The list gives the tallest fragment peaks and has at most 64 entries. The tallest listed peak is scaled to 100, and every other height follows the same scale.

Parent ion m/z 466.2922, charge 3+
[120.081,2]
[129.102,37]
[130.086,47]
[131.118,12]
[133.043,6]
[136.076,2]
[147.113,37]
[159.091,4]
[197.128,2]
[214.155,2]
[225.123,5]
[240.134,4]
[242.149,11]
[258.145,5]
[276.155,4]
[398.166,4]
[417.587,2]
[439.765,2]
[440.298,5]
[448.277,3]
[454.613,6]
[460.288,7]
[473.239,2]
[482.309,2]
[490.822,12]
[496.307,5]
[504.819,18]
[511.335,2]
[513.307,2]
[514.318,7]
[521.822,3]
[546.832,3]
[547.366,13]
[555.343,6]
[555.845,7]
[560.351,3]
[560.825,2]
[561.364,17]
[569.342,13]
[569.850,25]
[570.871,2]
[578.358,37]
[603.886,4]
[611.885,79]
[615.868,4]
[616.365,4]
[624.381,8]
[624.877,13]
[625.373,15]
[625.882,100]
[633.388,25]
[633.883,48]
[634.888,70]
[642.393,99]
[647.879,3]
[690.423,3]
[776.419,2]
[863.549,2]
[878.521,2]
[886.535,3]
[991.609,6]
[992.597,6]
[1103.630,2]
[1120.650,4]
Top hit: IQIRLVRELEK
Probability correct: 99%
Alternatives: none found
PTMs: none
Explained intensity: 62%
Bonds covered: 8 of 10
Species: Trichoplusia ni
Precursor neutral mass: 1395.855 Da
Order taken from the database: L5-R7
Labelled peaks: 129.102 y1-H2O; 130.086 y1-NH3; 147.113 y1; 214.155 a2; 225.123 b2-NH3; 242.149 b2; 258.145 y2-H2O; 276.155 y2; 440.298 b7^2+; 460.288 precursor-H2O^3+; 496.307 b8-NH3^2+; 504.819 b8^2+; 511.335 b4; 513.307 y8-NH3^2+; 521.822 y8^2+; 561.364 b9^2+; 569.850 y9-NH3^2+; 578.358 y9^2+; 625.882 b10^2+; 633.388 y10-H2O^2+; 633.883 y10-NH3^2+; 642.393 y10^2+; 886.535 y7; 991.609 b8-NH3

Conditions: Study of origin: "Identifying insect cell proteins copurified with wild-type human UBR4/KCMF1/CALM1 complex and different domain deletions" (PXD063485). Biological source: Trichoplusia ni. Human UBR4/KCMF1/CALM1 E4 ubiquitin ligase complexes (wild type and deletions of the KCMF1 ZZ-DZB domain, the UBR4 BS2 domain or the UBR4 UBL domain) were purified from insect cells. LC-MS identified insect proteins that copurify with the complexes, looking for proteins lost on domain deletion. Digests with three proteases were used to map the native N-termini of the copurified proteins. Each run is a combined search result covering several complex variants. Experimental condition: strain: High Five cells; material: purified recombinant human UBR4/KCMF1/CALM1 complex with copurified insect proteins; extract: HisTrap affinity and size-exclusion purification. Enzyme used for proteolysis: trypsin. MS instrument: Orbitrap Exploris 480 | fragmentation: HCD.